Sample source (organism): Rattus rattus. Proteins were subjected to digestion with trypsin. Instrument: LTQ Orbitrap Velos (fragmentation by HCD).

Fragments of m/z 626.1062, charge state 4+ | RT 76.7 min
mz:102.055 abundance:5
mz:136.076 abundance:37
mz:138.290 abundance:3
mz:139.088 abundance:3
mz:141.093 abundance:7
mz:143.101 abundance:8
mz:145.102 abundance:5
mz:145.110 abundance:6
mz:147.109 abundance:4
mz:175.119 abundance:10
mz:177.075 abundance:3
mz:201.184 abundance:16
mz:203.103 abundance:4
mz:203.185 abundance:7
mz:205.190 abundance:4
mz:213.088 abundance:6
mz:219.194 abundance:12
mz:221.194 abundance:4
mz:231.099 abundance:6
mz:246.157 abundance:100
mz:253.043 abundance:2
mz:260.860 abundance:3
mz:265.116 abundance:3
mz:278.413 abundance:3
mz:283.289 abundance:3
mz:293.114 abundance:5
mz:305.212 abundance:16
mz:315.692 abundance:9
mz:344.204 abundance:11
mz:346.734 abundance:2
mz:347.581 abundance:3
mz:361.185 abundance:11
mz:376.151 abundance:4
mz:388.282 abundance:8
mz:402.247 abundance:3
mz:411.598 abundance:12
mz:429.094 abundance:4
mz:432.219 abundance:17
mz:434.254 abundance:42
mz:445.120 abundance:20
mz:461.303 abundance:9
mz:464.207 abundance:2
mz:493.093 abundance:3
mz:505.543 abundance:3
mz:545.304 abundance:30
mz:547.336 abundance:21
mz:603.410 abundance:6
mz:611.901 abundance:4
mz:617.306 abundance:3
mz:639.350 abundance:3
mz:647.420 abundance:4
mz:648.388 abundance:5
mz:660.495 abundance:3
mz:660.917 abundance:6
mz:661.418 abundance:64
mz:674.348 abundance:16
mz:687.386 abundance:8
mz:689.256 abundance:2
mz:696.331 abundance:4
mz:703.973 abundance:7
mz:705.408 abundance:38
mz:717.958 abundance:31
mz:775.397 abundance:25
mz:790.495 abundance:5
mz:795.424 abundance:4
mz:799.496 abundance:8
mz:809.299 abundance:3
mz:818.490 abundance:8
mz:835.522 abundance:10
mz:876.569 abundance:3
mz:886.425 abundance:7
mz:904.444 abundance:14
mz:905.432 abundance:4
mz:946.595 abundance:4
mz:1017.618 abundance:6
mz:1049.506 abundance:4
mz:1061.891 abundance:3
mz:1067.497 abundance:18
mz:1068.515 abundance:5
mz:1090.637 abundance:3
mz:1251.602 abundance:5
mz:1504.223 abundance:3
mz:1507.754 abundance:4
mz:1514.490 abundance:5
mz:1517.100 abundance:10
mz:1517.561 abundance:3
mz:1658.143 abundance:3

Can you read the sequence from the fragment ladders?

For the precursor at m/z 626.1062 in charge state 4+, the neutral mass is 2500.396 Da.

Reading the y ions from the C-terminus, with water plus a proton (19.018) as the start:
y1 175.119: +156.101 = R
y2 246.157: +71.038 = A
y3 361.185: +115.028 = D
y4 432.219: +71.034 = A
y5 545.304: +113.085 = L/I
y6 674.348: +129.044 = E
y7 775.397: +101.049 = T
y8 904.444: +129.047 = E
y9 1067.497: +163.053 = Y
y11 1251.602: +184.105 = a gap that may be A + L/I (this step gives no order)
Difference between MH+ and the last y ion: 1249.80 = an unread stretch

b fragments, read from the N-terminus, starting with one proton (1.007):
b1 434.254: +433.247 = E with the terminal +304.21
b2 547.336: +113.082 = L/I
b3 648.388: +101.052 = T
b4 705.408: +57.020 = G
b5 818.490: +113.082 = L/I

Given the precursor mass, the b ion at 818.490 and the y ion at 1251.602 break bonds that are 432.32 apart: K(+304.21)

From these steps alone: (itraq8)-ELTGLK(itraq8)[gap 184.105]YETELADAR. Any L could be I.

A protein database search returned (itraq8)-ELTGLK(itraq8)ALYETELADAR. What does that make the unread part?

The gap of 184.105 is AL, calculated 184.121.
Calculated mass 2500.400 Da; observed 2500.396 Da.

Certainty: 0.99
Ion assignments: [(175.119, "y1"), (246.157, "y2"), (361.185, "y3"), (432.219, "y4"), (545.304, "y5"), (674.348, "y6"), (775.397, "y7"), (904.444, "y8"), (1067.497, "y9"), (1251.602, "y11"), (434.254, "b1"), (547.336, "b2"), (648.388, "b3"), (705.408, "b4"), (818.490, "b5"), (661.418, "b7²⁺"), (717.958, "b8²⁺"), (799.496, "b9²⁺"), (886.425, "y8-H2O"), (1049.506, "y9-H2O"), (617.306, "y11-H2O²⁺"), (687.386, "b4-H2O"), (790.495, "b9-H2O²⁺"), (203.103, "int(ET-CO)"), (213.088, "int(ET-H2O)"), (231.099, "int(ET)"), (265.116, "int(YE-CO)"), (293.114, "int(YE)"), (603.410, "int(GLK(itraq8))"), (102.055, "Imm-E"), (136.076, "Imm-Y"), (305.212, "cleaved tag"), (1068.515, "y9 iso1")]